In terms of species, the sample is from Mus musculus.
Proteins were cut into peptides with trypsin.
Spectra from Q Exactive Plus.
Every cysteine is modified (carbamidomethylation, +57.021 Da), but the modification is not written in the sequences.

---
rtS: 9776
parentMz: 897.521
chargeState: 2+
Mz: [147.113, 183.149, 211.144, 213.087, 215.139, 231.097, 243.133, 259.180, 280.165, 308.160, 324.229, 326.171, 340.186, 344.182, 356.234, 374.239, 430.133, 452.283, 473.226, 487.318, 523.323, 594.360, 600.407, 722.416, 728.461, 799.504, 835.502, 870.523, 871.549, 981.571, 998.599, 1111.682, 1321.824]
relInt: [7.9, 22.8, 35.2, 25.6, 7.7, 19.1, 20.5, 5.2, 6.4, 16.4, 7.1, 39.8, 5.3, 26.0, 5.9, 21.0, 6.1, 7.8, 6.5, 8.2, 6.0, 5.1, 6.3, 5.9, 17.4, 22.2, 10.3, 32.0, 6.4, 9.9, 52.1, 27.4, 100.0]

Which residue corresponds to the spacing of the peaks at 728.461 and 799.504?
Observed difference: 71.043. Matching residue: alanine (A). Residue mass: 71.037.

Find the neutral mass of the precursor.
1793.027 Da; that is (m/z − 1.00728) times 2.

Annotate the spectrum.
147.113 (y1) | 374.239 (y3) | 600.407 (y5) | 728.461 (y6) | 799.504 (y7) | 998.599 (y9) | 1111.682 (y10) | 1321.824 (y12) | 231.097 (b2) | 344.182 (b3) | 473.226 (b4) | 981.571 (y9-NH3) | 213.087 (b2-H2O) | 326.171 (b3-H2O) | 183.149 (internal PL-CO) | 211.144 (internal PL) | 215.139 (internal TL) | 243.133 (internal LE) | 324.229 (internal PLI) | 340.186 (internal LEP) | 452.283 (internal PLIQ) | 523.323 (internal PLIQA) | 594.360 (internal PLIQAA)

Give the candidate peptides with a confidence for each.
ETLEPLIQAAQLLQVK, near certain

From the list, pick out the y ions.
y1, y3, y5, y6, y7, y9, y10 and y12.